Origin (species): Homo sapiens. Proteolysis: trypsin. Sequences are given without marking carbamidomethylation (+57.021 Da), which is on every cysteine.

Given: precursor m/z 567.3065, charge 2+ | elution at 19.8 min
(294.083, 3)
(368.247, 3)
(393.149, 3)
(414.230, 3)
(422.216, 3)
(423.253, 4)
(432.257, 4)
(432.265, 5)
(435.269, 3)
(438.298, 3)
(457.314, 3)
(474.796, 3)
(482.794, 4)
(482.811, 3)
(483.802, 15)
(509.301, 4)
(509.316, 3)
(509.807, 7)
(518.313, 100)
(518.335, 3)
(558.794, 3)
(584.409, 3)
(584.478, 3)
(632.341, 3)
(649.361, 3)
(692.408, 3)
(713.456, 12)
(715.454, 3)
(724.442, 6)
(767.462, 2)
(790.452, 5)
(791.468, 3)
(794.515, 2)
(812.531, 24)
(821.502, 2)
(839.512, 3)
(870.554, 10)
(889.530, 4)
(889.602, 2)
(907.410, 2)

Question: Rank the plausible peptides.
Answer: S[Phospho]PGVEKPIVK
Estimated confidence: near certain, 99%

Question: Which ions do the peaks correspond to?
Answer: {"parent-98^2": 518.31, "y7": 812.53, "y9^2": 483.80, "y6": 713.46, "b8-98": 790.45, "b9-98": 889.53, "y5": 584.41, "y9-18^2": 474.80, "a3": 294.08, "parent-17^2": 558.79, "y8^2": 435.27, "y7-18": 794.52}

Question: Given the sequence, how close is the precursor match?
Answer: Theory gives m/z 567.3019; the error is then +8.0 ppm.

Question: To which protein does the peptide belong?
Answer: Putative Polycomb group protein ASXL2 (ASXL2, Q76L83), residues 530 to 539.